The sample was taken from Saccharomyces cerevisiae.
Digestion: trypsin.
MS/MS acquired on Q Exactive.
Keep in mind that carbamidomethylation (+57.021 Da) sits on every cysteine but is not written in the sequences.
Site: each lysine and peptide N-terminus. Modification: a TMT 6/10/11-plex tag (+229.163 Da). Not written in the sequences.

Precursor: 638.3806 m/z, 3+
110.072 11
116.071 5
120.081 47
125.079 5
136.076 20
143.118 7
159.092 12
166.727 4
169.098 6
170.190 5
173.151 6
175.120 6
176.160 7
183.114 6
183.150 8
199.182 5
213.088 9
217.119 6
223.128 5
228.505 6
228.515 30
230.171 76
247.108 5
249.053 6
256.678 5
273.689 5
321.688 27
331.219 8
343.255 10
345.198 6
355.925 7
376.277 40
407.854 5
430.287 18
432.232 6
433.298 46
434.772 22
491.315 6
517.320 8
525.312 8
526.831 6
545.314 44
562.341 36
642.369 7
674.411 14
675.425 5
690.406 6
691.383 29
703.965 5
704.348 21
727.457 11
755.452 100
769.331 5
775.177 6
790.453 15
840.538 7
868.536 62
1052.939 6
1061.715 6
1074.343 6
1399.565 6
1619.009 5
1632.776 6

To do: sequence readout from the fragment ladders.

A precursor at m/z 638.3806 with charge 3+ means a neutral mass of 1912.120 Da.

In the y series, reading runs from the C-terminus and begins at water plus a proton (19.018):
y1 376.277: +357.259 = K(+229.16)
y2 433.298: +57.021 = G
y3 562.341: +129.043 = E
y4 691.383: +129.042 = E
y5 790.453: +99.070 = V
From the last y ion up to MH+: 1122.67 = an unassigned stretch

Take a proton (1.007) as the start and read the b series from the N-terminus:
b1 345.198: +344.191 = D with the terminal +229.16
b2 432.232: +87.034 = S
b3 545.314: +113.082 = L/I
b4 642.369: +97.055 = P
b5 755.452: +113.083 = L/I
b6 868.536: +113.084 = L/I

From b 868.536, y 790.453 and the neutral mass: 255.15 = an unassigned stretch

These steps get as far as DSLPLL[gap 255.15]VEEGK, leaving the gaps open. Read L as L or I.

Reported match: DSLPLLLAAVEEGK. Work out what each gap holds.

255.15: LAA, 255.158 by calculation
Peptide mass: 1912.129 Da (calculated).

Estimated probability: 0.99
Assigned peaks: {"b5": 755.452, "whole tag": 230.171, "b6": 868.536, "y2": 433.298, "b3": 545.314, "y1": 376.277, "y3": 562.341, "y4": 691.383, "y5": 790.453, "a5": 727.457, "a3": 517.320, "a6": 840.538, "b4": 642.369, "b2": 432.232, "b1": 345.198}